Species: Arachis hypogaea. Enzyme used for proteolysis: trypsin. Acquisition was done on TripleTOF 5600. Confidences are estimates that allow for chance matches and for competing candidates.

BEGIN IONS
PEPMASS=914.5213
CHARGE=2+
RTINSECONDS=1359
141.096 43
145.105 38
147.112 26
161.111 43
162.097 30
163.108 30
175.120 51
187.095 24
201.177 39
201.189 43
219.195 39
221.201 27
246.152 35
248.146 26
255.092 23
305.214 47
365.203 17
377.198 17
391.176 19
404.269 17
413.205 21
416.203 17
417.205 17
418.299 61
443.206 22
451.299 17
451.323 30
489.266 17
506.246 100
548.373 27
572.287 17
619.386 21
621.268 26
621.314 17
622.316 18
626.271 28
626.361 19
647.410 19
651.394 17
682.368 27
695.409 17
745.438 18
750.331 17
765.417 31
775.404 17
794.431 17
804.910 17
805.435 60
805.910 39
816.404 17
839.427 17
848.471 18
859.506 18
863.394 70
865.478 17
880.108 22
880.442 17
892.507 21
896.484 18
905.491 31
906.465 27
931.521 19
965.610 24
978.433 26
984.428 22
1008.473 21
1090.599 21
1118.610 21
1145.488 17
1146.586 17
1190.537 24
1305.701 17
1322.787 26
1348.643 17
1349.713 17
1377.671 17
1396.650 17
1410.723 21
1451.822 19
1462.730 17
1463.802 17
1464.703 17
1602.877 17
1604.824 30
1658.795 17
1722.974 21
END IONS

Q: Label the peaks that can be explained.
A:
- 175.120: y1
- 377.198: y3
- 506.246: y4
- 621.268: y5
- 863.394: y7
- 978.433: y8
- 1410.723: y9
- 418.299: b1
- 1322.787: b6
- 1451.822: b7
- 305.214: intact tag

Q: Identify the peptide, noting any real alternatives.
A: [+304.2054]-IK[+304.2054]DIEDEMAR
Chance of being right: 99%

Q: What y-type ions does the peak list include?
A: y1, y3, y4, y5, y7, y8 and y9.

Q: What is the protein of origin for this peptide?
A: Developmentally-regulated G-protein (Ahy_A10g048678, A0A445B5L1), residues 8 to 17.

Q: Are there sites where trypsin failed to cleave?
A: Yes: after K2 (1 in all).